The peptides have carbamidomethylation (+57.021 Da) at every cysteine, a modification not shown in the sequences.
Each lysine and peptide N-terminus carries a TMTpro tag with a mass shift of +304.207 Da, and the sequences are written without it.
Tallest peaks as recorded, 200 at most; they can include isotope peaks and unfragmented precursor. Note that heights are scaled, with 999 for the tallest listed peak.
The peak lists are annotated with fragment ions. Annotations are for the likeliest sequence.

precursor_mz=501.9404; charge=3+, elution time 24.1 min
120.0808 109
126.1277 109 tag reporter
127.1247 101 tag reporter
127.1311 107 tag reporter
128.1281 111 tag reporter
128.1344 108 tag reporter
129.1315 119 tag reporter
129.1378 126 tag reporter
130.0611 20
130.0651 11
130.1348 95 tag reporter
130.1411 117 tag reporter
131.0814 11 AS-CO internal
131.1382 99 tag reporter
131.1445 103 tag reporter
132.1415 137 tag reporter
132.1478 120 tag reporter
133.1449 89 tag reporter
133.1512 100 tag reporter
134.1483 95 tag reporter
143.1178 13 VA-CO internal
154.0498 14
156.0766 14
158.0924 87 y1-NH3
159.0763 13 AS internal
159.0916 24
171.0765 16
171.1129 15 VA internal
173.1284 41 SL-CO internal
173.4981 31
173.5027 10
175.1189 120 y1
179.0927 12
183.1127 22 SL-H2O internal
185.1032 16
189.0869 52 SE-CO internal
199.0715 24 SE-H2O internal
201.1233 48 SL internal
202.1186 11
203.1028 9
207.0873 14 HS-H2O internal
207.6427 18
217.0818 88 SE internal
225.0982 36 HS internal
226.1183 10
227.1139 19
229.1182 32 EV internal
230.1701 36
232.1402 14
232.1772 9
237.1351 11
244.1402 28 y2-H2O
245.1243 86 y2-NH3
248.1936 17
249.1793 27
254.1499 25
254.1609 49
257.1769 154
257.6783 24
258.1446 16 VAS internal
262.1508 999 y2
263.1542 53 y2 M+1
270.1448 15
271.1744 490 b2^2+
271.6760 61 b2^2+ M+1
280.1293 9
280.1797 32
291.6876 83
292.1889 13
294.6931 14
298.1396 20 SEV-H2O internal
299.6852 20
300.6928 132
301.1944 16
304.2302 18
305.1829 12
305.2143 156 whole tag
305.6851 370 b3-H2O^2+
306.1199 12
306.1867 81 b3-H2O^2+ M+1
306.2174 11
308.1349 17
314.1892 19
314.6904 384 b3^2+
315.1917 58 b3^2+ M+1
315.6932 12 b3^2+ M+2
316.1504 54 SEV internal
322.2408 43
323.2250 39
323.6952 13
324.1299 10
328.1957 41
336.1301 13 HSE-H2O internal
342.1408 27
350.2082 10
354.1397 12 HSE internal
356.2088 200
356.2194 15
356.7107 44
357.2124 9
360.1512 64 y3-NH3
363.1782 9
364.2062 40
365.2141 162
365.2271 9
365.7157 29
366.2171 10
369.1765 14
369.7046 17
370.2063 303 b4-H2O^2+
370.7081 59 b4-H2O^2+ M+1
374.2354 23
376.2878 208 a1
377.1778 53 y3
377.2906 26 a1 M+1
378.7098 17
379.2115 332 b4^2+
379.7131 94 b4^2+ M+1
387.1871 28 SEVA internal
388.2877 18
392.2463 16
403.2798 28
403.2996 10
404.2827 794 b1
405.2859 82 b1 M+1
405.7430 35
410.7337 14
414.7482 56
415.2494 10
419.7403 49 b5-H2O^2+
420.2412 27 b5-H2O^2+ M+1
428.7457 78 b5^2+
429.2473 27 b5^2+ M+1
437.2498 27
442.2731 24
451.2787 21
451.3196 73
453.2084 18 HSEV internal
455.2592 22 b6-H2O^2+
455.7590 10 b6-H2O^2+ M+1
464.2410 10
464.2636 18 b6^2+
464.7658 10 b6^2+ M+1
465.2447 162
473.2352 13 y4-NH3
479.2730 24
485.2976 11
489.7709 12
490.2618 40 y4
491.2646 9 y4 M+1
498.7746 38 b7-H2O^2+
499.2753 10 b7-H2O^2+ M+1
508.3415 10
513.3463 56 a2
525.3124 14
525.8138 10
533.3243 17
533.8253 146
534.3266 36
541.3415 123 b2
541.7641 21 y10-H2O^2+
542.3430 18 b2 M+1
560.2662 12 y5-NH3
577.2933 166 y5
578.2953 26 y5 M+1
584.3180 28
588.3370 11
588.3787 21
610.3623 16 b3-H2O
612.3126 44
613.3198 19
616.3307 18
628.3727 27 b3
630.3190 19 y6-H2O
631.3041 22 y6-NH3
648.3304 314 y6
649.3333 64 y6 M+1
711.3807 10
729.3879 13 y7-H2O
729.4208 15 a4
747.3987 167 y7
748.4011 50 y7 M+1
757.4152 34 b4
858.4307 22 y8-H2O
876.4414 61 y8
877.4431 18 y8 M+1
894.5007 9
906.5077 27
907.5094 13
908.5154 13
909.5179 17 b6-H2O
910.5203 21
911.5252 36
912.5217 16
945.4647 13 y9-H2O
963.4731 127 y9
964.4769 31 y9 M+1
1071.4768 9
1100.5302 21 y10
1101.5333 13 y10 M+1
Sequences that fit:
* VHSEVASLDSR, 0.99
Monoisotopic mass: 1502.8014 Da | Mass error: -1.3 ppm | Bonds covered: 10 of 10 | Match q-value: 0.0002 | Taxon: Rattus norvegicus | Neutral mass: 1502.799 Da | Residues whose order the peaks leave open: none

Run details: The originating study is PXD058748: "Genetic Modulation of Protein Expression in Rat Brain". This sample is of Rattus norvegicus origin. Experimental condition: material: whole brain. Cleaved with trypsin. Recorded with HCD fragmentation (instrument: Orbitrap Fusion).